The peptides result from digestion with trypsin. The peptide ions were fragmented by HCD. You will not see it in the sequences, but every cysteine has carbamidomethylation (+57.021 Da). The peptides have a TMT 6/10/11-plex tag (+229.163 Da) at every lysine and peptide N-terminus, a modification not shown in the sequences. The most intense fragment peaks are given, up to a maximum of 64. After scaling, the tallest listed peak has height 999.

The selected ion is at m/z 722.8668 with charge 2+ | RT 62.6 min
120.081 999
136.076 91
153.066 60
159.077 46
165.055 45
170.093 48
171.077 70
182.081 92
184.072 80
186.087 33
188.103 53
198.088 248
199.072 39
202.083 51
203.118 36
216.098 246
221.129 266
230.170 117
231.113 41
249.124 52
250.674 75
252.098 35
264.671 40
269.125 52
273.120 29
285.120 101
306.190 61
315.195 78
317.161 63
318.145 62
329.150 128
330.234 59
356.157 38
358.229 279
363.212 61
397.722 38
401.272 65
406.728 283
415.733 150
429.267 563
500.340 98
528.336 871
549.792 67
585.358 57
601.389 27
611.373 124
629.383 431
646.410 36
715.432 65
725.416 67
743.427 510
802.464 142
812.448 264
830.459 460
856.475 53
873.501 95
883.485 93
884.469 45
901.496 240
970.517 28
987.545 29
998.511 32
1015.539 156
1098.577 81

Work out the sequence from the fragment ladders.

Charge 2+ and m/z 722.8668 put the neutral mass of the precursor at 1443.719 Da.

Reading the b ions from the N-terminus, with a proton (1.007) as the start:
b1 358.229: +357.222 = Q with the terminal +229.16
b2 429.267: +71.038 = A
b3 528.336: +99.069 = V
b4 629.383: +101.047 = T
b5 743.427: +114.044 = N
b6 830.459: +87.032 = S
b7 901.496: +71.037 = A
b8 1015.539: +114.043 = N
Last b ion to whole peptide (MH+, less water): 411.18 = a gap that this step does not resolve

The steps fix QAVTNSAN[411.18 Da], where a mass stands for residues that they leave open.

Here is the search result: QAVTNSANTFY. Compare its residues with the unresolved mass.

Gap 411.18 -> TFY (411.179)
Calculated mass 1443.720 Da; observed 1443.719 Da.

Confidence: 99%
Annotation: 120.081 is immonium F | 136.076 is immonium Y | 159.077 is int. SA | 182.081 is y1 | 184.072 is int. NS-18 | 186.087 is int. AN | 188.103 is int. TN-28 | 198.088 is int. TN-18 | 202.083 is int. NS | 216.098 is int. TN | 221.129 is int. TF-28 | 230.170 is whole tag | 231.113 is int. TF-18 | 249.124 is int. TF | 273.120 is int. NSA | 329.150 is y2 | 330.234 is a1 | 358.229 is b1 | 401.272 is a2 | 429.267 is b2 | 500.340 is a3 | 528.336 is b3 | 601.389 is a4 | 611.373 is b4-18 | 629.383 is b4 | 715.432 is a5 | 725.416 is b5-18 | 743.427 is b5 | 802.464 is a6 | 812.448 is b6-18 | 830.459 is b6 | 873.501 is a7 | 883.485 is b7-18 | 884.469 is b7-17 | 901.496 is b7 | 987.545 is a8 | 998.511 is b8-17 | 1015.539 is b8 | 1098.577 is b9-18